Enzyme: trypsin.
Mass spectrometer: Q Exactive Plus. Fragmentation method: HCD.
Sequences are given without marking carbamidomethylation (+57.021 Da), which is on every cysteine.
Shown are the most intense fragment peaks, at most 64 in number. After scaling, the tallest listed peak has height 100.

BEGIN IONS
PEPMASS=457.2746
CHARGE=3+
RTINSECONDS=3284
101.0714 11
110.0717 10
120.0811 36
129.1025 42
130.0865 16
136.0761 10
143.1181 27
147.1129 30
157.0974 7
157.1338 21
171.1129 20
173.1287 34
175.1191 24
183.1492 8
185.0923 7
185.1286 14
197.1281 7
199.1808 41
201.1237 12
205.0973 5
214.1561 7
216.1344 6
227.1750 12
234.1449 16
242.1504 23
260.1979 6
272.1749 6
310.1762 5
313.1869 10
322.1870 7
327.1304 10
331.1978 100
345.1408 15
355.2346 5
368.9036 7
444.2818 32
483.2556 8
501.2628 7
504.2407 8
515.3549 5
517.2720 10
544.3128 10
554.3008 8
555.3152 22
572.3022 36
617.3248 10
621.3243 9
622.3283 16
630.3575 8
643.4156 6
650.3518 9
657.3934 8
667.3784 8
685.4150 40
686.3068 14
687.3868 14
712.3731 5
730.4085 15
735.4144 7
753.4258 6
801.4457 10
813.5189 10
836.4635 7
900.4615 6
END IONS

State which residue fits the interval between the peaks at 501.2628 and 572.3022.
That is a gap of 71.0394, so it matches alanine (A) (residue mass 71.0371).

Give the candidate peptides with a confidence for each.
KVN[+0.9840]GTAIIQLPSK
Probability correct: 95%

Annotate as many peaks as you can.
331.1978: y3, 129.1025: y1-H2O, 572.3022: b6, 444.2818: y4, 147.1129: y1, 555.3152: y5-NH3, 234.1449: y2, 130.0865: y1-NH3, 345.1408: N[+0.9840]GTA internal, 101.0714: imm. Q, 313.1869: y3-H2O, 544.3128: a6, 483.2556: b5-H2O, 667.3784: b7-H2O, 157.0974: y3-H2O^2+, 501.2628: b5, 216.1344: y2-H2O, 355.2346: IIQ internal